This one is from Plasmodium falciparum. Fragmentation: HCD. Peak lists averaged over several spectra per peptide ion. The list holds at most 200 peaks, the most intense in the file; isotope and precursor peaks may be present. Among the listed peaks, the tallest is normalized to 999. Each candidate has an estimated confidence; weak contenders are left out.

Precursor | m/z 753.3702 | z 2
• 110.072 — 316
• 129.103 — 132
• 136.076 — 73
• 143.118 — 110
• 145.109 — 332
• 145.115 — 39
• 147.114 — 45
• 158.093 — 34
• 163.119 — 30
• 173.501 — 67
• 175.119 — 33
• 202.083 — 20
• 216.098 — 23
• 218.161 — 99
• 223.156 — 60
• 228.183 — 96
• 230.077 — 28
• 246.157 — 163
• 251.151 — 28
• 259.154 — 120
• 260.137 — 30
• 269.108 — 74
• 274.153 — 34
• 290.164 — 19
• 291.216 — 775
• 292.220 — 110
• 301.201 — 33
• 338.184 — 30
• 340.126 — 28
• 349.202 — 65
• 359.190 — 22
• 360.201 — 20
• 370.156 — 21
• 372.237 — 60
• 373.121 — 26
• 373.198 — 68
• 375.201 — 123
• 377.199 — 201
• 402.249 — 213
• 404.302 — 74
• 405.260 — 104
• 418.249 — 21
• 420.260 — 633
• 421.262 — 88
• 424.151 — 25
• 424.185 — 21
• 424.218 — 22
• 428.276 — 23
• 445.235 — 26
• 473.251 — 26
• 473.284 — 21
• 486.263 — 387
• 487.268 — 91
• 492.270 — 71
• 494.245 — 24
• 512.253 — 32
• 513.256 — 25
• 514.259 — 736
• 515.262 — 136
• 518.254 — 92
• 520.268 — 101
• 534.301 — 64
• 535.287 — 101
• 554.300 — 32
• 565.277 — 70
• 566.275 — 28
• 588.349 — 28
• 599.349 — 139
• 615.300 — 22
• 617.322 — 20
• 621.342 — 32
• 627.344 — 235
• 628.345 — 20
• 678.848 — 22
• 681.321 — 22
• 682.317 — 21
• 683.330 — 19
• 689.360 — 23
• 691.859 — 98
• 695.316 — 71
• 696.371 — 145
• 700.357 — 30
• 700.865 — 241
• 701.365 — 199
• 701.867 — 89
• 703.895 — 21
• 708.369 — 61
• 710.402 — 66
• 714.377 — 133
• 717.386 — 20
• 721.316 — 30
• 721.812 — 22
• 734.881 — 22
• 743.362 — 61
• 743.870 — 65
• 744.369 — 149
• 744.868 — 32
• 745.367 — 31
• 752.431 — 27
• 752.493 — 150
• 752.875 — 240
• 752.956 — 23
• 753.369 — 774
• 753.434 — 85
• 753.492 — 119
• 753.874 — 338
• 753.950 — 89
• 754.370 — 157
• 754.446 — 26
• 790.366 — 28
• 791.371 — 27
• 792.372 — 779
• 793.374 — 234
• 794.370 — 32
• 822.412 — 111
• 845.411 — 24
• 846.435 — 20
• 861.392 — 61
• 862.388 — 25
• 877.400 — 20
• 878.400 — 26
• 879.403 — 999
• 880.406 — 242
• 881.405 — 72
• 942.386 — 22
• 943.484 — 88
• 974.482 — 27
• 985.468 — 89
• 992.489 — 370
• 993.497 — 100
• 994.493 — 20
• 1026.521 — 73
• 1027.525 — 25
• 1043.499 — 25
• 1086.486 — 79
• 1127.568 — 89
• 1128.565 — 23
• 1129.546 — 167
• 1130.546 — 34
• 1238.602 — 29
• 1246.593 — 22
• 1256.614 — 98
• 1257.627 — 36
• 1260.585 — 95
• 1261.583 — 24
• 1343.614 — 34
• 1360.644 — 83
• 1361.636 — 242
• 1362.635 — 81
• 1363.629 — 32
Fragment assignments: 291.22 -> y1+, 420.26 -> y2+, 535.29 -> y3+, 695.32 -> y4+, 792.37 -> y5+, 879.40 -> y6+, 992.49 -> y7+, 1129.55 -> y8+, 565.28 -> y8++, 1260.59 -> y9+, 246.16 -> b1+, 377.20 -> b2+, 514.26 -> b3+, 627.34 -> b4+, 714.38 -> b5+, 1086.49 -> b8+, 402.25 -> y2-H2O+, 861.39 -> y6-H2O+, 974.48 -> y7-H2O+, 359.19 -> b2-H2O+, 696.37 -> b5-H2O+, 218.16 -> a1+, 349.20 -> a2+, 486.26 -> a3+, 599.35 -> a4+, 744.37 -> p-H2O++, 753.37 -> p++, 223.16 -> internal-HI-CO, 251.15 -> internal-HI, 269.11 -> internal-MH, 338.18 -> internal-HIS, 373.12 -> internal-PC[+57.0215]D, 110.07 -> H immonium, 145.11 -> tag ion, 292.22 -> y1+ iso1, 421.26 -> y2+ iso1, 487.27 -> a3+ iso1, 515.26 -> b3+ iso1, 628.35 -> b4+ iso1, 744.87 -> p-H2O++ iso1, 745.37 -> p-H2O++ iso2, 753.87 -> p++ iso1, 754.37 -> p++ iso2, 793.37 -> y5+ iso1, 794.37 -> y5+ iso2, 862.39 -> y6-H2O+ iso1, 880.41 -> y6+ iso1, 881.41 -> y6+ iso2, 993.50 -> y7+ iso1, 994.49 -> y7+ iso2, 1130.55 -> y8+ iso1, 1261.58 -> y9+ iso1
Top hit: [+144.1021]-TMHISPC[+57.0215]DEK[+144.1021]
Est. probability: 0.99
Modifications: an iTRAQ 4-plex tag on the N-terminus, carbamidomethylation on C7 and an iTRAQ 4-plex tag on K10
Elemental formula: C57[13C]6H104N16[15N]2O20S2
Calculated mass: 1504.7258 Da
Matched intensity: 65%
Backbone bonds with an ion: 9 of 9